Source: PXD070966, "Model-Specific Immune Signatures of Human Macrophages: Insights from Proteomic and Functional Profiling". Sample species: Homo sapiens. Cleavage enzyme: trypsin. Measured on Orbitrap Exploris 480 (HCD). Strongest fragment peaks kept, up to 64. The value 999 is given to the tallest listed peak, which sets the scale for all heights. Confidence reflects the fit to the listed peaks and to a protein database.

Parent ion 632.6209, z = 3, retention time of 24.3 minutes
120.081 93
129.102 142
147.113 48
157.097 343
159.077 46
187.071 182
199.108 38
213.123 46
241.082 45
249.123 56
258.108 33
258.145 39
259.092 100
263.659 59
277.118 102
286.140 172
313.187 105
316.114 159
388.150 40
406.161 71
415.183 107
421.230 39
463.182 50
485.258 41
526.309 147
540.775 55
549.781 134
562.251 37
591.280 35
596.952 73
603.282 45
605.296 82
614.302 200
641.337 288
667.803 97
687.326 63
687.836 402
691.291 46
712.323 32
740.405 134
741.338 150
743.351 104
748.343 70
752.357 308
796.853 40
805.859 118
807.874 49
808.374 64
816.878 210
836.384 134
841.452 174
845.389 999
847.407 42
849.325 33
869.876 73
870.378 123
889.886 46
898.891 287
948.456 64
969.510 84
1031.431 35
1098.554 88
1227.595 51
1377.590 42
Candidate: VGEEFEEQTVDGRP[Oxidation]C[Carbamidomethyl]K
Confidence: more likely than not, 70%
Fragment annotation: 157.10 [b2]; 898.89 [y15^2]; 286.14 [b3]; 316.11 [internal GEE]; 741.34 [y12^2]; 129.10 [a2]; 870.38 [y14^2]; 805.86 [y13^2]; 415.18 [b4]; 667.80 [y11^2]; 120.08 [imm F]; 406.16 [internal EEF]; 748.34 [y6]; 948.46 [y8]; 463.18 [internal GEEF]; 147.11 [y1]; 889.89 [y15-18^2]; 691.29 [b6]; 603.28 [y10^2]; 847.41 [y7]; 796.85 [y13-18^2]; 388.15 [internal EEF-18]; 258.15 [a3]; 562.25 [b5]; 1031.43 [b9-18]